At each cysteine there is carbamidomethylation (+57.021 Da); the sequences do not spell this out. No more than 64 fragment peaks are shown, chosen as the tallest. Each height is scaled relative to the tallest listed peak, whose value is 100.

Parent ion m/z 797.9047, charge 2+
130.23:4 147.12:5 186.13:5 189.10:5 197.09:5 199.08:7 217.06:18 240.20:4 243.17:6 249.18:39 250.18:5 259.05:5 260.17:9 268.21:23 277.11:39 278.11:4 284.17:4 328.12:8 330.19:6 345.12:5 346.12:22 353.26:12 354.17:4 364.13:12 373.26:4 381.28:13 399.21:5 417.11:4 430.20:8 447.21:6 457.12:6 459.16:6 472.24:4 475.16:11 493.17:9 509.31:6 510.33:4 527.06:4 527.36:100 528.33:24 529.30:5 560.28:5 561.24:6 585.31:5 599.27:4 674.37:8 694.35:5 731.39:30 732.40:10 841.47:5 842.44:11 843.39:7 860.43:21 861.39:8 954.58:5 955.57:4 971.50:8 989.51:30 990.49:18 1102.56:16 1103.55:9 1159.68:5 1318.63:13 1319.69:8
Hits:
1) FESEIEEGFPGLLK, very high, 99%
Mods: none | Formula: C74H111N15O24 | Calculated monoisotopic mass: 1593.7926 Da | Precursor error: +1.4 ppm | Cleavages seen: 12 of 13 | Protein: Phosphoglycerate mutase (Tery_2181, Q113B2) | Protein's organism: Trichodesmium erythraeum | Observed mass: 1593.795 Da | Order taken from the database: F1-E2
Fragment assignments:
  147.12 y1
  260.17 y2
  373.26 y3
  430.20 y4
  527.36 y5
  674.37 y6
  731.39 y7
  860.43 y8
  989.51 y9
  1102.56 y10
  1318.63 y12
  277.11 b2
  364.13 b3
  493.17 b4
  243.17 y2-NH3
  509.31 y5-H2O
  842.44 y8-H2O
  971.50 y9-H2O
  259.05 b2-H2O
  346.12 b3-H2O
  475.16 b4-H2O
  249.18 a2
  528.33 y5 13C
  732.40 y7 13C
  861.39 y8 13C
  990.49 y9 13C
  1103.55 y10 13C
  1319.69 y12 13C

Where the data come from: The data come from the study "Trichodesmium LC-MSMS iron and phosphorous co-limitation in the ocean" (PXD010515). The sample was prepared from Trichodesmium erythraeum IMS101. Conditions of this sample: strain: IMS101. Digestion was done with trypsin. Run on Orbitrap Fusion. Expect fragment mass errors of up to 0.5 m/z.